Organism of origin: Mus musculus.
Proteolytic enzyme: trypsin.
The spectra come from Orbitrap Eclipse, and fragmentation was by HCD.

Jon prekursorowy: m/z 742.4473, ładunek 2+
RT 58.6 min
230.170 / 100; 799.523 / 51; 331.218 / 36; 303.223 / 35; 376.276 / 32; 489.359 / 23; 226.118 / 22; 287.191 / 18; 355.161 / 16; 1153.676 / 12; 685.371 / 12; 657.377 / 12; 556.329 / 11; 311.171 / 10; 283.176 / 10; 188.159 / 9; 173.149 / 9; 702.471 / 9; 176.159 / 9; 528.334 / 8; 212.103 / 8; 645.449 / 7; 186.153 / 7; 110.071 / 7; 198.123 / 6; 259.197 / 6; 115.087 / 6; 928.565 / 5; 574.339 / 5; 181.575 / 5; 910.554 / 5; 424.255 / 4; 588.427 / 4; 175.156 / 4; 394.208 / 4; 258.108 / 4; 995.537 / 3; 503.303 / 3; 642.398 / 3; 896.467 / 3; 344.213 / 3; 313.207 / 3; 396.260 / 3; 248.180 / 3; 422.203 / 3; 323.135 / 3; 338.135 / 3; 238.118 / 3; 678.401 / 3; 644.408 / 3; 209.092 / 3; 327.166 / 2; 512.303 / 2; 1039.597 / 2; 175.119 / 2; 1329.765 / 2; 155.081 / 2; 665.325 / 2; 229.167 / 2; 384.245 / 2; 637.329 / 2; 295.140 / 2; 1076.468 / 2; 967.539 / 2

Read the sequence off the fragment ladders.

Precursor (2+) at m/z 742.4473: neutral mass 1482.880 Da.

Beginning at water plus a proton (19.018), read the y ions from the C-terminus:
y1 376.276: +357.258 = K(+229.16)
y2 489.359: +113.083 = L/I
y3 588.427: +99.068 = V
y4 645.449: +57.022 = G
y5 702.471: +57.022 = G
y6 799.523: +97.052 = P
y7 928.565: +129.042 = E
y9 1153.676: +225.111 = tentatively P + Q, order unknown
Going from the last y ion to the whole peptide (MH+): 330.21 = T with the terminal +229.16

b ions in order from the N-terminus, measured from a proton (1.007):
b1 331.218: +330.211 = T with the terminal +229.16
b3 556.329: +225.111 = tentatively P + Q, order unknown
b4 685.371: +129.042 = E
b? 896.467: +211.096 = tentatively N + P, order unknown
b? 995.537: +99.070 = V
Difference between MH+ less water and the last b ion: 470.34 = tentatively K(+229.16) + L/I, order unknown

These steps get as far as [TMT6plex]-T{225.111}EPGGVLK[TMT6plex], leaving the gaps open. L is written for L/I.

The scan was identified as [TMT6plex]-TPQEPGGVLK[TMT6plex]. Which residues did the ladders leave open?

PQ weighs 225.111, for the gap of 225.111.
Whole peptide: calculated 1482.881 Da, measured 1482.880.

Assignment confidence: very strong
Fragment assignments: {"376.276": "y1", "489.359": "y2", "588.427": "y3", "645.449": "y4", "702.471": "y5", "799.523": "y6", "928.565": "y7", "1153.676": "y9", "331.218": "b1", "556.329": "b3", "685.371": "b4", "896.467": "b7", "995.537": "b8", "910.554": "y7-H2O", "1039.597": "y8-NH3", "303.223": "a1", "528.334": "a3", "657.377": "a4", "967.539": "a8", "155.081": "internal PG", "198.123": "internal PQ-CO", "212.103": "internal PGG", "226.118": "internal PQ", "258.108": "internal QE", "311.171": "internal PGGV", "355.161": "internal PQE", "424.255": "internal PGGVL", "230.170": "cleaved tag"}